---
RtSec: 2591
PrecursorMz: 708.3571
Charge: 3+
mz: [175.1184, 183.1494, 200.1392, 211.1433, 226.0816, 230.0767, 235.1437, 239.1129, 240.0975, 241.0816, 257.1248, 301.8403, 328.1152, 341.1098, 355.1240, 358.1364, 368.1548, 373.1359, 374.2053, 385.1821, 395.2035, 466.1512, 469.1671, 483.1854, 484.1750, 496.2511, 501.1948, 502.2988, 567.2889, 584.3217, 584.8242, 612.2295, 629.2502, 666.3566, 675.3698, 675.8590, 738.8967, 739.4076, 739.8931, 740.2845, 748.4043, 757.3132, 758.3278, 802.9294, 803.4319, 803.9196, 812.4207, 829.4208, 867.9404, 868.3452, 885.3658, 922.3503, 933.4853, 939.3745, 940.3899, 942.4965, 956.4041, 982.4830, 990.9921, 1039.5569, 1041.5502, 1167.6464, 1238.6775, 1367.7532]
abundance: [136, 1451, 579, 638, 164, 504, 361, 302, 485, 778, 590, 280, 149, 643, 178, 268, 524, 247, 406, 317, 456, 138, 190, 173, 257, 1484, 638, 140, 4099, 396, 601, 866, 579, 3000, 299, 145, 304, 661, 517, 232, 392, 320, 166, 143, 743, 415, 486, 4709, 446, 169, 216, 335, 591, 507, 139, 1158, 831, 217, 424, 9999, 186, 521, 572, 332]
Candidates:
1) [Acetyl]-TDNQQQQAKPIYVATYGR | near certain, 99%
Modified residues: acetylation on the N-terminus
Share of listed intensity explained: 81%
Backbone bonds with an ion: 14 of 17
Protein match: Uncharacterized protein (SMACR_08229, A0A8S8ZHP3)
Stretches of unproven order: T1-N3, Y16-G17
What each peak is:
175.1184: y1 +R
395.2035: y3 +YG
496.2511: y4 +T
567.2889: y5 +A
666.3566: y6 +V
829.4208: y7 +Y
942.4965: y8 +I
1039.5569: y9 +P
1167.6464: y10 +K
584.3217: y10^2
1238.6775: y11 +A
373.1359: b3 +[Acetyl]-TDN
501.1948: b4 +Q
629.2502: b5 +Q
757.3132: b6 +Q
885.3658: b7 +Q
956.4041: b8 +A
675.3698: y12-NH3^2
738.8967: y13-H2O^2
802.9294: y14-H2O^2
803.4319: y14-NH3^2
241.0816: b2-H2O
355.1240: b3-H2O
483.1854: b4-H2O
484.1750: b4-NH3
612.2295: b5-NH3
740.2845: b6-NH3
868.3452: b7-NH3
939.3745: b8-NH3
183.1494: internal-PI-CO
200.1392: internal-AK
211.1433: internal-PI
230.0767: internal-DN
257.1248: internal-QQ
358.1364: internal-DNQ
374.2053: internal-PIY
385.1821: internal-QQQ
502.2988: internal-KPIY

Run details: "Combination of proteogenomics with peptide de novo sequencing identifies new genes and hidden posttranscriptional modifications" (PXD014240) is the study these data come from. The sample material stems from Sordaria macrospora. Conditions of this sample: strain: R19027 (wild type); genotype: wild type; genome: PRJNA391581; material: mycelium; time: 7 days; medium: BMM liquid medium; method: trypsin digestion, pH 8. Digestion enzyme: trypsin.